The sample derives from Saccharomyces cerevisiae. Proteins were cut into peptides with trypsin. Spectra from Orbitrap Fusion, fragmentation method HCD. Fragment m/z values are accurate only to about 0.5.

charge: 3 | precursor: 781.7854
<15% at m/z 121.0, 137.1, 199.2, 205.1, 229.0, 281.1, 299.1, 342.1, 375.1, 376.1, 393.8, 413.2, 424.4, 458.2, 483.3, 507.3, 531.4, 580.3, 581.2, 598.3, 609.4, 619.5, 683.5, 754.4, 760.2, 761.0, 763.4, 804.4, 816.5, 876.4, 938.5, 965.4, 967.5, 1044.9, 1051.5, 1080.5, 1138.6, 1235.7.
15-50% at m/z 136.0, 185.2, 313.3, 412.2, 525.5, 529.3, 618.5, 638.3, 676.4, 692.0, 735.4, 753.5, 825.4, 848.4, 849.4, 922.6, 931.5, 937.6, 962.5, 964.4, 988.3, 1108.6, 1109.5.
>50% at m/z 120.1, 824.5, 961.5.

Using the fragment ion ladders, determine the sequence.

The neutral mass of the precursor (m/z 781.7854, 3+) is 2342.334 Da.

We read the y series from the C-terminus, starting from water plus a proton (19.018):
y ion 185.2: +166.2 = unidentified residues
y ion 313.3: +128.1 = K/Q
y ion 412.2: +98.9 = V
y ion 525.5: +113.3 = L/I
y ion 638.3: +112.8 = L/I
y ion 753.5: +115.2 = D
y ion 824.5: +71.0 = A
y ion 937.6: +113.1 = L/I
y ion 1051.5: +113.9 = N
y ion 1138.6: +87.1 = S
y ion 1235.7: +97.1 = P
From: last y ion; to: whole peptide (MH+); difference: 1107.6 = unidentified residues

For the b series, read from the N-terminus and start from a proton (1.007):
b ion 507.3: +506.3 = unidentified residues
b ion 735.4: +228.1 = a gap (could be D + L/I, or E + V, or M + P, or N + N, in either order)
b ion 848.4: +113.0 = L/I
b ion 961.5: +113.1 = L/I
b ion 1108.6: +147.1 = F

These singly charged ions give only part of the sequence: <gap 506.3><gap 228.1>LLFPSNLADLLV(K/Q)<gap 166.2>. Any L could be I.

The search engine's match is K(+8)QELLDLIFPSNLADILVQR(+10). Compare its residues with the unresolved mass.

506.3: K(+8)QEL, 506.294 by calculation
228.1: LD, 228.111 by calculation
166.2: R(+10), 166.109 by calculation
The peptide's calculated mass is 2342.333 Da.

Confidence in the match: very strong
Fragment annotation: 185.2 is y1; 313.3 is y2; 412.2 is y3; 525.5 is y4; 638.3 is y5; 753.5 is y6; 824.5 is y7; 937.6 is y8; 1051.5 is y9; 1138.6 is y10; 1235.7 is y11; 618.5 is y11++; 692.0 is y12++; 507.3 is b4; 735.4 is b6; 848.4 is b7; 961.5 is b8; 1108.6 is b9; 120.1 is imm(F); 754.4 is y6 13C; 825.4 is y7 13C; 849.4 is b7 13C; 938.5 is y8 13C; 962.5 is b8 13C; 1109.5 is b9 13C